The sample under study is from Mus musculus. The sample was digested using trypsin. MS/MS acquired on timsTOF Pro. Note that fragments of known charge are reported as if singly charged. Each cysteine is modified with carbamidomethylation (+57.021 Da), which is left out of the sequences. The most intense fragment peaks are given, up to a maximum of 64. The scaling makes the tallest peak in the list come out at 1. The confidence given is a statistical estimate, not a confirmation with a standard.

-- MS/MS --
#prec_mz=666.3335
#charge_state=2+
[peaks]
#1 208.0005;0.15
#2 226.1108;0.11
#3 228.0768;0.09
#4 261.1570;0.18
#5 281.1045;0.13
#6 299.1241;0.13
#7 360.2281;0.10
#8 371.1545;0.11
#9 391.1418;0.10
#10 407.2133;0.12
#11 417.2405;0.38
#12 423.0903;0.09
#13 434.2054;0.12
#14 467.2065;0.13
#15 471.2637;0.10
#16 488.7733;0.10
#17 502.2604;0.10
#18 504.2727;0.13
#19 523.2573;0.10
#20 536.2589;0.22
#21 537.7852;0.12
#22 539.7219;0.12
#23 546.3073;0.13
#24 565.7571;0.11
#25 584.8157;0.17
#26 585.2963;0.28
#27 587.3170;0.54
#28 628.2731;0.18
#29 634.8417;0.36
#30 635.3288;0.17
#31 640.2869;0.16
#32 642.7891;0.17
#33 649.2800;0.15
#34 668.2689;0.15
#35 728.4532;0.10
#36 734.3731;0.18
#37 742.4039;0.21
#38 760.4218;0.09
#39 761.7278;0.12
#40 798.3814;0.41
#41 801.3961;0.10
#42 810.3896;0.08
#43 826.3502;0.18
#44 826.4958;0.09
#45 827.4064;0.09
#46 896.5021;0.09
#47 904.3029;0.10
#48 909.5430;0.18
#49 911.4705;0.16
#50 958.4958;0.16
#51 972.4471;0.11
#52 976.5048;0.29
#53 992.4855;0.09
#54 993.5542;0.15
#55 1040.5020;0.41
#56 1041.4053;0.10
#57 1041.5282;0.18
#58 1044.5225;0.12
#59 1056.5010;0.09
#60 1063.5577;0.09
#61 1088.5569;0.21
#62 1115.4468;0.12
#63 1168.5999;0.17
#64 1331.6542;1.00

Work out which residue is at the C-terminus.
Lysine, K.

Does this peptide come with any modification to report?
Yes, the peptide carries oxidation on M6.

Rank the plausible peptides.
  YKELFM[Oxidation]SGVNK	99%

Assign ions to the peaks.
261.16 = y2; 360.23 = y3; 417.24 = y4; 504.27 = y5; 536.26 = b9++; 584.82 = y10++; 587.32 = y6-CH4SO; 798.38 = y7; 810.39 = b6-H2O; 911.47 = y8; 972.45 = b8; 976.50 = y9-CH4SO; 1040.50 = y9; 1168.60 = y10; 1331.65 = prec

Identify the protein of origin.
ADP/ATP translocase 4 (Slc25a31, Q3V132), residues 108 to 118.

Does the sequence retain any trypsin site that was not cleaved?
Missed after K2; count 1.